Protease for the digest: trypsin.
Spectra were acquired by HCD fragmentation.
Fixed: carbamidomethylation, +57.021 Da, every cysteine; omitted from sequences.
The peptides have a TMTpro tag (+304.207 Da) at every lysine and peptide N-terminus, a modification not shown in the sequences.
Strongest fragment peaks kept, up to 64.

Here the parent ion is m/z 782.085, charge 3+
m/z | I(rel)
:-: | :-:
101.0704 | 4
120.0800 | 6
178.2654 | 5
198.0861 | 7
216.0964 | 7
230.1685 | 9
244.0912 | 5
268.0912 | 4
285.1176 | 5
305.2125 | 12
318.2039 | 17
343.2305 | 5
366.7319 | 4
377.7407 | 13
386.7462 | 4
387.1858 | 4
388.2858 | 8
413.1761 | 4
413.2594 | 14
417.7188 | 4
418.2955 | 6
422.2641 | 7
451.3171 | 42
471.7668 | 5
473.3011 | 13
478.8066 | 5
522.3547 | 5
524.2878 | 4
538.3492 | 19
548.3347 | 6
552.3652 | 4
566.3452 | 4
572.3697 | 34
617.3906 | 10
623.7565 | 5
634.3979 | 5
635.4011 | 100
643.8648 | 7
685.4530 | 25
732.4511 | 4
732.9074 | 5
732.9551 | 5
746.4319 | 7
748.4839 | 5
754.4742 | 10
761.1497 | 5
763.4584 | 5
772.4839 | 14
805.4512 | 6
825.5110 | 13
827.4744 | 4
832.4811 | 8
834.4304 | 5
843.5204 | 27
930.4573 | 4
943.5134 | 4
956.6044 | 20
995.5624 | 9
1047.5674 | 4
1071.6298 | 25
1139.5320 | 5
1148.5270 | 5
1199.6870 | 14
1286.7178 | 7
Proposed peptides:
  PAVLSALDQSQS[+79.9663]QPSK: very strong
Formula: C86[13C]14H169N22[15N]4O35P
Monoisotopic mass: 2343.2332 Da
Cleavages seen: 14 of 15
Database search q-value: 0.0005
Ions assigned: 101.07 imm. Q; 198.09 QS-H2O internal; 216.10 QS internal; 244.09 DQ internal; 305.21 cleaved tag; 318.20 y3^2+; 387.19 SALD internal; 451.32 y1; 473.30 b2; 524.29 y7-H3PO4^2+; 538.35 y2; 572.37 b3; 617.39 y3-H2O; 635.40 y3; 685.45 b4; 746.43 y4-NH3; 754.47 b5-H2O; 763.46 y4; 772.48 b5; 825.51 b6-H2O; 832.48 y5-H3PO4; 843.52 b6; 930.46 y5; 956.60 b7; 1047.57 y7-H3PO4; 1071.63 b8; 1199.69 b9; 1286.72 b10